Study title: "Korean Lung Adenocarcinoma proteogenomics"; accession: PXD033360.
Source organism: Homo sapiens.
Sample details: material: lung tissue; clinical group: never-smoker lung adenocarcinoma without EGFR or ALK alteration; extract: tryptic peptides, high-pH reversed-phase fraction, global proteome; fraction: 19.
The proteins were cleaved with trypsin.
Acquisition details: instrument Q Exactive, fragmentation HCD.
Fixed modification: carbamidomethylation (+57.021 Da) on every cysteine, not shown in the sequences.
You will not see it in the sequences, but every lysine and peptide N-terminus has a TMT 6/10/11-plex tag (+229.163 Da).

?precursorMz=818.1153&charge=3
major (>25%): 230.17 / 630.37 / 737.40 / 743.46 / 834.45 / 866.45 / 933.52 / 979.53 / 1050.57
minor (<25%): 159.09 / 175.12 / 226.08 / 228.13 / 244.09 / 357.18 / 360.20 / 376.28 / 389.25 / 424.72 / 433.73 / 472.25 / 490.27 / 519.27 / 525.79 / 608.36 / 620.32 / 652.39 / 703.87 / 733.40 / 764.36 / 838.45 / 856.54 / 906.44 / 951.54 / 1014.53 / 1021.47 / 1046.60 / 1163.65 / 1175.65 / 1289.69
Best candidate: PPPSEELALNELVTLTCLAR (0.99)
Modified residues: only the fixed ones
Chemical formula: C105[13C]4H183N26[15N]O34S
Calculated mass: 2451.3246 Da
Share of listed intensity explained: 64%
Backbone bonds with an ion: 14 of 19
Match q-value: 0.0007
Termini: one end was not made by the enzyme
Ions assigned:
175.12 y1+
226.08 int. NE-H2O
228.13 int. LN
230.17 cleaved tag
244.09 int. NE
357.18 int. LNE
519.27 y4+
608.36 b4+
620.32 y5+
733.40 y6+
737.40 b5+
834.45 y7+
838.45 a6+
866.45 b6+
933.52 y8+
951.54 a7+
979.53 b7+
1046.60 y9+
1050.57 b8+
1163.65 b9+
1175.65 y10+
1289.69 y11+